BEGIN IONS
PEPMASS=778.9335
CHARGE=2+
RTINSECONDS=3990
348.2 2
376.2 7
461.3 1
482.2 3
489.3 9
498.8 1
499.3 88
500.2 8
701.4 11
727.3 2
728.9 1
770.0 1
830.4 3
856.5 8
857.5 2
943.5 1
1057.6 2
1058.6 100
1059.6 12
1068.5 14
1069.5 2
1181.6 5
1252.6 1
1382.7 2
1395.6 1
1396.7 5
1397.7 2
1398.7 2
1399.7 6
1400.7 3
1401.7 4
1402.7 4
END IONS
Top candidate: [+304.2071]-ALPDELDPQVR
Estimated confidence: almost certain
Other possibilities: nothing close
PTMs: a TMTpro tag on the N-terminus | Formula: C62[13C]7H114N16[15N]2O22 | Error: -0.4 ppm | Explained intensity: 89% | Source protein: HTH cro/C1-type domain-containing protein (KY5_4912, A0A291QDP2) | Species: Streptomyces formicae | Measured neutral mass: 1555.852 Da | Residues whose order the peaks leave open: P3-D4, L6-D7, P8-V10
Fragment matches: 348.2 = a1+ | 376.2 = b1+ | 461.3 = a2+ | 482.2 = y4-NH3+ | 489.3 = b2+ | 499.3 = y4+ | 500.2 = y4+ iso1 | 701.4 = b4+ | 830.4 = b5+ | 856.5 = y7+ | 857.5 = y7+ iso1 | 1058.6 = b7+ | 1059.6 = b7+ iso1 | 1068.5 = y9+ | 1069.5 = y9+ iso1 | 1181.6 = y10+ | 1382.7 = b10+

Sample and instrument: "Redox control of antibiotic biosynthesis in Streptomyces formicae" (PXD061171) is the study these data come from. Sample from Streptomyces formicae. Sample details: material: whole-cell biomass; medium: SFM agar; time: 5 days growth. Digestion of the proteins employed trypsin. The instrument was Orbitrap Eclipse, and the fragmentation method was CID. Fragments were measured at unit resolution, so match them within 0.5 m/z.